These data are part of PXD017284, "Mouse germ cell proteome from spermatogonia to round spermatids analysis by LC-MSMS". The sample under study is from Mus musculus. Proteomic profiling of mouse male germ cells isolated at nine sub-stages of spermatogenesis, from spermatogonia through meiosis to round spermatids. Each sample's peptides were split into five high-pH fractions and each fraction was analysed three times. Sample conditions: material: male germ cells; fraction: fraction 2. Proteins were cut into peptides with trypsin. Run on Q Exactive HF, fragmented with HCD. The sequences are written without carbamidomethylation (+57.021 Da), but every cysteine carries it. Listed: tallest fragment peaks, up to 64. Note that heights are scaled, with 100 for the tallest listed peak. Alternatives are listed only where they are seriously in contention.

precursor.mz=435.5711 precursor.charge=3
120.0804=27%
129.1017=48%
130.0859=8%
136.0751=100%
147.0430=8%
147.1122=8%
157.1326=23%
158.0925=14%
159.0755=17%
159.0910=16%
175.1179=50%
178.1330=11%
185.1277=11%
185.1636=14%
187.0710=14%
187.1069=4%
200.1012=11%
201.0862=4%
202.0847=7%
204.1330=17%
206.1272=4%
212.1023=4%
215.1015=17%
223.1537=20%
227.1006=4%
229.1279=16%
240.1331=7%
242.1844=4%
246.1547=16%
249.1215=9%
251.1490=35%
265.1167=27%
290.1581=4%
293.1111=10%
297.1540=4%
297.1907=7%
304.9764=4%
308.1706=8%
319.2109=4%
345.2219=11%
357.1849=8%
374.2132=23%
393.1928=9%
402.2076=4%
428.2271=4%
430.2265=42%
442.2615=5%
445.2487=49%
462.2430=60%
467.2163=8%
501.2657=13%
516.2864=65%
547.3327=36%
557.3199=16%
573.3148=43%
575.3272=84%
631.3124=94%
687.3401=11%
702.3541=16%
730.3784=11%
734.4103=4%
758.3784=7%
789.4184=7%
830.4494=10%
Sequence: HLGPGLVDAAQAR
Estimated confidence: 0.99
Elemental formula: C56H93N19O17
Theoretical neutral mass: 1303.6997 Da
Precursor error: -6.3 ppm
Bond coverage: 10 of 12
Explained peaks: 175.1179 y1 +R | 246.1547 y2 +A | 374.2132 y3 +Q | 445.2487 y4 +A | 516.2864 y5 +A | 631.3124 y6 +D | 730.3784 y7 +V | 251.1490 b2 +HL | 308.1706 b3 +G | 462.2430 b5 +PG | 575.3272 b6 +L | 789.4184 b8 +VD | 158.0925 y1-17 | 229.1279 y2-17 | 357.1849 y3-17 | 428.2271 y4-17 | 290.1581 b3-18 | 557.3199 b6-18 | 223.1537 a2 | 547.3327 a6 | 159.0755 internal DA-28 | 187.0710 internal DA | 187.1069 internal VD-28 | 200.1012 internal AQ | 212.1023 internal GPG | 215.1015 internal VD